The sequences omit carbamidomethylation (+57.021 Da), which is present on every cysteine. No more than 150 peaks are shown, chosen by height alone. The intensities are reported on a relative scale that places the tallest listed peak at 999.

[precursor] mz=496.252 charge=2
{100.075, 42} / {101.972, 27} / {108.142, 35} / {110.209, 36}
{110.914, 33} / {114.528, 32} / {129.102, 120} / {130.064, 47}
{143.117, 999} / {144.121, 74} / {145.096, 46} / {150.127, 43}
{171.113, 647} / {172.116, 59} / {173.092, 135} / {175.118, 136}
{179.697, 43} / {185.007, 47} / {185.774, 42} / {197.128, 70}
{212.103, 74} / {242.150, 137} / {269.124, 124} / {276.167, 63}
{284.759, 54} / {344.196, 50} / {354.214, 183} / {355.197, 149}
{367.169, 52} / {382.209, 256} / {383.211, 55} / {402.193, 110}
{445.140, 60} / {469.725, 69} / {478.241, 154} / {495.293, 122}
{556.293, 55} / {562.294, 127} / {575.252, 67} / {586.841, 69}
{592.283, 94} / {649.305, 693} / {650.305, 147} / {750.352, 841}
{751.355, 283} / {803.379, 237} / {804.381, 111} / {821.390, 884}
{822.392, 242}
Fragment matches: a2 (143.117), y7 (821.390), y6 (750.352), y5 (649.305), b2 (171.113), y6 isotope (751.355), b5-H2O (382.209), y7 isotope (822.392), y7-H2O (803.379), y3 (478.241), y5 isotope (650.305), b3 (242.150), y1 (175.118), int(AT) (173.092), y7-H2O isotope (804.381), y7-H2O++ (402.193), y4 (592.283), a2 isotope (144.121), y4-NH3 (575.252), y2 (276.167), b2 isotope (172.116), b5-H2O isotope (383.211), y6-NH3++ (367.169), int(AT-CO) (145.096)
First choice: GLATGNW[Oxidation]TR (0.90)
Explained intensity: 79%
Bond coverage: 7 of 8
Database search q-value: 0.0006
Observed mass: 990.489 Da
Order not shown by the fragments: G1-L2

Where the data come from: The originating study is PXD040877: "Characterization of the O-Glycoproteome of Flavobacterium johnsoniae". organism=Flavobacterium johnsoniae UW101. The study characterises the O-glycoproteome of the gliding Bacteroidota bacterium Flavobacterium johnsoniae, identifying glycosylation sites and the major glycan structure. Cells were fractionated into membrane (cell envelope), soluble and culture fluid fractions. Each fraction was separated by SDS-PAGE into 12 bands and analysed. Sample details: strain: UW101; extract: SDS-PAGE gel bands, trypsin digest. The proteins were cleaved with trypsin. The instrument in this experiment was Orbitrap Fusion Lumos.